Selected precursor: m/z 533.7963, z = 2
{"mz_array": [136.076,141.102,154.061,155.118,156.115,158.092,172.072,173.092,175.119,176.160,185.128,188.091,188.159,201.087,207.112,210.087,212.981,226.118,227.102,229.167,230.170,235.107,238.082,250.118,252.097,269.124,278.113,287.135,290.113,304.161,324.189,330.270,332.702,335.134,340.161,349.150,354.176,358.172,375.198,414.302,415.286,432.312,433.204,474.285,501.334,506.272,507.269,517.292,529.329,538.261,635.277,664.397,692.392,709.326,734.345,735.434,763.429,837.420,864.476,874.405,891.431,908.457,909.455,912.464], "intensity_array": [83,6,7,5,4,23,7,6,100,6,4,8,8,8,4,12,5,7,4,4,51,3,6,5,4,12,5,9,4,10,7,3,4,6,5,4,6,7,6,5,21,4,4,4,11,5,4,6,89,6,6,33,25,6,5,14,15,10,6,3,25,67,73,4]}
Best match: K[TMT6plex]GNYAER
Estimated confidence: 85%
Lower-ranked matches: other 15%
Formula: C43[13C]4H76N13[15N]O14
Calculated monoisotopic mass: 1065.5770 Da
Share of listed intensity explained: 62%
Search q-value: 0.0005
Fragment assignments: 136.076 is immonium Y; 158.092 is y1-NH3; 172.072 is int(GN); 173.092 is int(AE-CO); 175.119 is y1; 201.087 is int(AE); 207.112 is int(YA-CO); 230.170 is tag ion; 235.107 is int(YA); 250.118 is int(NY-CO); 278.113 is int(NY); 287.135 is y2-NH3; 304.161 is y2; 330.270 is a1; 335.134 is int(GNY); 349.150 is int(NYA); 358.172 is y3-NH3; 375.198 is y3; 415.286 is b2; 501.334 is a3; 529.329 is b3; 538.261 is y4; 635.277 is y5-NH3; 664.397 is a4; 692.392 is b4; 709.326 is y6; 735.434 is a5; 763.429 is b5

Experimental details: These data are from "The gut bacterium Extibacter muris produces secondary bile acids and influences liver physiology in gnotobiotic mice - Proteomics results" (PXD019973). The sample is from Mus musculus. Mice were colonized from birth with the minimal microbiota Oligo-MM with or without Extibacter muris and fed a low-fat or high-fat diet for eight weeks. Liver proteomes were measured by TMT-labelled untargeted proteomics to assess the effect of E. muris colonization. The sample: material: liver. The protease used was trypsin. The spectra were recorded on Q Exactive HF.